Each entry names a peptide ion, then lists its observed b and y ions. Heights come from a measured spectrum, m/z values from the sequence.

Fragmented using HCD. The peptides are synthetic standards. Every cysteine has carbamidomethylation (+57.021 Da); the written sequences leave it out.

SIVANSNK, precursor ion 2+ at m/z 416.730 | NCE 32
147.1128 8 y1+
201.1234 45 b2+
261.1557 16 y2+
300.1918 5 b3+
348.1878 20 y3+
462.2307 25 y4+
533.2678 55 y5+
632.3362 100 y6+

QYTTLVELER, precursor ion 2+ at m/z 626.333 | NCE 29
175.1190 13 y1+
292.1292 17 b2+
304.1616 7 y2+
379.7240 1 y6++
393.1768 7 b3+
417.2456 18 y3+
430.2478 2 y7++
494.2245 1 b4+
546.2882 55 y4+
562.3033 2 y9++
607.3086 1 b5+
645.3566 100 y5+
758.4407 51 y6+
859.4883 46 y7+
960.5360 100 y8+
1123.5994 9 y9+

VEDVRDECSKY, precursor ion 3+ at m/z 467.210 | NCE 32
182.0812 54 y1+
199.1077 2 y3++
229.1183 33 b2+
310.1761 33 y2+
344.1452 8 b3+
397.2082 12 y3+
479.2084 5 y7++
528.7426 93 y8++
557.2388 9 y4+
586.2560 84 y9++
650.7773 100 y10++
686.2814 7 y5+
801.3083 4 y6+
843.3843 3 b7+
957.4095 4 y7+